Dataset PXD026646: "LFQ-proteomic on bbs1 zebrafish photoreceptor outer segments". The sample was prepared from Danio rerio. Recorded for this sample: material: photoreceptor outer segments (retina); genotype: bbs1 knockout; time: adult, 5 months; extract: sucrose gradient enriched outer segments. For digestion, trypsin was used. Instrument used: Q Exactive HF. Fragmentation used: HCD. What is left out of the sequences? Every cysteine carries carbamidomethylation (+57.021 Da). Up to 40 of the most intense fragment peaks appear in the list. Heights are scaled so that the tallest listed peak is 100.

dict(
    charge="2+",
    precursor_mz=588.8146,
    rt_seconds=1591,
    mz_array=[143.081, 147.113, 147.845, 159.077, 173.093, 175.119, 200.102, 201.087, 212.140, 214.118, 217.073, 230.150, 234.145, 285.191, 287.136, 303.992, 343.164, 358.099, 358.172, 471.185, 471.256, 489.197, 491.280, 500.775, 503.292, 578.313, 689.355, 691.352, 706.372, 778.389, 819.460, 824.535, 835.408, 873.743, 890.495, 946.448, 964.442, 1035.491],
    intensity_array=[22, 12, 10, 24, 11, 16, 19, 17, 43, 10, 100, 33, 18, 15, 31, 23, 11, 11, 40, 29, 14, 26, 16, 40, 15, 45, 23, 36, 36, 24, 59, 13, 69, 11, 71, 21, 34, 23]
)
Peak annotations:
147.113  y1
234.145  y2
491.280  y5
578.313  y6
706.372  y7
819.460  y8
890.495  y9
159.077  b2
287.136  b3
358.172  b4
471.256  b5
689.355  y7-NH3
500.775  y10-H2O 2+
200.102  internal AQ
Putative IDs:
1. SAQALQSGSLSK, probability 99%
Modifications: none; Molecular formula: C48H85N15O19; Calculated monoisotopic mass: 1175.6146 Da; Bonds covered: 8 of 11; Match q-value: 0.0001; Source protein: Potassium/sodium hyperpolarization-activated cyclic nucleotide-gated channel 1 isoform X1 (hcn1, A0AB32TAQ9); Protein's organism: Danio rerio; Measured neutral mass: 1175.615 Da; Order not shown by the fragments: S1-A2, G8-L10